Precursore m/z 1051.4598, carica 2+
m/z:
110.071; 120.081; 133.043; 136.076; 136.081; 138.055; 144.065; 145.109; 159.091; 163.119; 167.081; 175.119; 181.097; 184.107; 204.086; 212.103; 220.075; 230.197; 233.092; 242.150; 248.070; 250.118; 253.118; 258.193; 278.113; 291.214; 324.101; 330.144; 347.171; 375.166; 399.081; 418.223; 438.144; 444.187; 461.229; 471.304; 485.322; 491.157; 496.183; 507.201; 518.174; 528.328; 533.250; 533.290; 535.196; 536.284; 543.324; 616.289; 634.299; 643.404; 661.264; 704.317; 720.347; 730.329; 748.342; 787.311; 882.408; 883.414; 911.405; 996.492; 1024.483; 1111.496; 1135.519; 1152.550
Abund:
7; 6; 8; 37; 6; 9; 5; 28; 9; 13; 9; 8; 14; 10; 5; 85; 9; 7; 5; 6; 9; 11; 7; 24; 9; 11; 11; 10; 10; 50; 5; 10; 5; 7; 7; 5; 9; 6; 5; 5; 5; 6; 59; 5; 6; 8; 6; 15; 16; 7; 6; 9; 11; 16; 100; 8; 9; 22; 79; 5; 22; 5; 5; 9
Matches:
1. (+144.10)-IC(+57.02)DTNYIQYPNYC(+57.02)SF, 99%
Modifications: an iTRAQ 4-plex tag on the N-terminus, carbamidomethylation on C2 and carbamidomethylation on C13
Formula: C91[13C]3H132N21[15N]O29S2
Theoretical neutral mass: 2100.9043 Da
Error: +0.4 ppm
Matched intensity: 75%
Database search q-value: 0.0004
Order taken from the database: P10-C13, S14-F15
Fragment annotation: 253.118 y2 | 787.311 y6 | 258.193 b1 | 418.223 b2 | 533.250 b3 | 634.299 b4 | 748.342 b5 | 911.405 b6 | 1024.483 b7 | 1152.550 b8 | 616.289 b4-H2O | 730.329 b5-H2O | 1135.519 b8-NH3 | 230.197 a1 | 720.347 a5 | 883.414 a6 | 996.492 a7 | 184.107 int. PN-CO | 212.103 int. PN | 220.075 int. C(+57.02)S-CO | 242.150 int. IQ | 248.070 int. C(+57.02)S | 250.118 int. NY-CO | 278.113 int. NY | 324.101 int. YC(+57.02) | 375.166 int. YPN | 438.144 int. NYC(+57.02) | 491.157 int. C(+57.02)DTN | 535.196 int. PNYC(+57.02) | 120.081 imm. F | 133.043 imm. C(cam) | 136.076 imm. Y | 145.109 intact tag

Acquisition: The sample comes from Mus musculus. Sample conditions: material: sperm; itraq mix: Cmtm4 knockout and wild type. Proteins were cut into peptides with trypsin. The mass spectrometer was Q Exactive.